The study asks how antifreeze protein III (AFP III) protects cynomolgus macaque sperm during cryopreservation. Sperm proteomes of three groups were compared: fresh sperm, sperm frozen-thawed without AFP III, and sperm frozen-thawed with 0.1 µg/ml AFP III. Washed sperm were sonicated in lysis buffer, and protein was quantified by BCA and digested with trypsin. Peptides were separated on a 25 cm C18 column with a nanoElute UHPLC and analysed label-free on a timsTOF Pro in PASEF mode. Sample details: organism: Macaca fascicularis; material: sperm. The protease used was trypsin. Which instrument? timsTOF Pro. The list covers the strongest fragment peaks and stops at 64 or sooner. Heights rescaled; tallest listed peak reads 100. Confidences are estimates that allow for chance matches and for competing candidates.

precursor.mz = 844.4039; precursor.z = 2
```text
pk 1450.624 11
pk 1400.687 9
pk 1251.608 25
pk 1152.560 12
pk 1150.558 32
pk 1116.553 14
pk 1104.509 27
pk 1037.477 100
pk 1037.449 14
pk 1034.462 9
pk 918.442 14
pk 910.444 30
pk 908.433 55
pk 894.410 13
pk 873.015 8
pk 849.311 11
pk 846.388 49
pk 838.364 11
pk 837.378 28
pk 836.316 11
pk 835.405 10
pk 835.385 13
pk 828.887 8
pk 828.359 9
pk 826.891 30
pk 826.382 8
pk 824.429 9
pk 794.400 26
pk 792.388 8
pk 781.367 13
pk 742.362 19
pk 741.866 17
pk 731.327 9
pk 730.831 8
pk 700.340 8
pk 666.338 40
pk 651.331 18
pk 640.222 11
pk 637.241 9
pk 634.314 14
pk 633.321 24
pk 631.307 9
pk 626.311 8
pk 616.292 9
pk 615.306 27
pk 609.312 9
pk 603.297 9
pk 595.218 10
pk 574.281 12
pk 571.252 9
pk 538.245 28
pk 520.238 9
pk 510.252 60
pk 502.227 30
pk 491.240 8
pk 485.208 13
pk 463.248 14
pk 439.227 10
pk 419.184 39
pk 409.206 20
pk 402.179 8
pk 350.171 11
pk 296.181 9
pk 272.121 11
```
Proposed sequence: STTFTIENQGVTDFK
Conf.: very high, 99%
Formula: C74H114N18O27
Calculated mass: 1686.8101 Da
Matched intensity: 47%
Backbone bonds with an ion: 9 of 14
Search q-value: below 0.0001
Order taken from the database: S1-F4, D13-K15
Marked peaks: 409.206 y3 | 510.252 y4 | 609.312 y5 | 666.338 y6 | 794.400 y7 | 908.433 y8 | 1037.477 y9 | 1150.558 y10 | 1251.608 y11 | 626.311 y11++ | 538.245 b5 | 651.331 b6 | 894.410 b8 | 792.388 y14-NH3++ | 272.121 b3-H2O | 419.184 b4-H2O | 520.238 b5-H2O | 633.321 b6-H2O | 835.405 precursor-H2O++ | 463.248 internal-TFTI